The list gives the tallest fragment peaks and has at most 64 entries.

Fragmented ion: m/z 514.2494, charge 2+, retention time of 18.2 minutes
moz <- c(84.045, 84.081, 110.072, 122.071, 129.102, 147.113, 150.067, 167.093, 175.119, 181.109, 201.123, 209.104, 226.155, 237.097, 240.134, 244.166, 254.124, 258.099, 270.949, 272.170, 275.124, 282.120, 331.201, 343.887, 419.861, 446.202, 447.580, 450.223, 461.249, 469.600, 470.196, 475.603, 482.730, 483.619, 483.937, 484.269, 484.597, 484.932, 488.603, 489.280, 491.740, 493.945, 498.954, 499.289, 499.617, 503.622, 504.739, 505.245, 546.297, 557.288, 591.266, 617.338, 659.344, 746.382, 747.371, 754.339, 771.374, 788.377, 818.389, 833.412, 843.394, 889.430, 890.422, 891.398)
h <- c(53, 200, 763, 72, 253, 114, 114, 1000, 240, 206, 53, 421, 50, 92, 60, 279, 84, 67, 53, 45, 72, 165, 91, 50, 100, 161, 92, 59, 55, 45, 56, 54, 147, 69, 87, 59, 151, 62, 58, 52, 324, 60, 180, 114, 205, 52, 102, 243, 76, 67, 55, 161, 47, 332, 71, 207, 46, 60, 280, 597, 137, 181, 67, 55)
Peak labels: 147.113 is y(1) +K, 244.166 is y(2) +P, 331.201 is y(3) +S, 557.288 is y(5) +PE, 818.389 is y(8) +SSS, 889.430 is y(9) +A, 209.104 is b(2) +HA, 470.196 is b(5) +SSS, 129.102 is y(1)-H2O, 226.155 is y(2)-H2O, 275.124 is b(6)-H2O(2+), 181.109 is a(2), 504.739 is parent-H2O(2+), 84.045 is immonium E-H2O, 84.081 is immonium K-NH3, 110.072 is immonium H, 505.245 is parent-H2O(2+) iso1
Top hit: HASSSPESPK isolated at M+1
Estimated confidence: 0.80
Measured neutral mass: 1026.484 Da (M+1 peak)

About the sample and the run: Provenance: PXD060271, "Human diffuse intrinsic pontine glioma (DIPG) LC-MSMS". The sample comes from Homo sapiens. The protease used was trypsin. The fragmentation method was HCD, and the measurements were made on Q Exactive HF.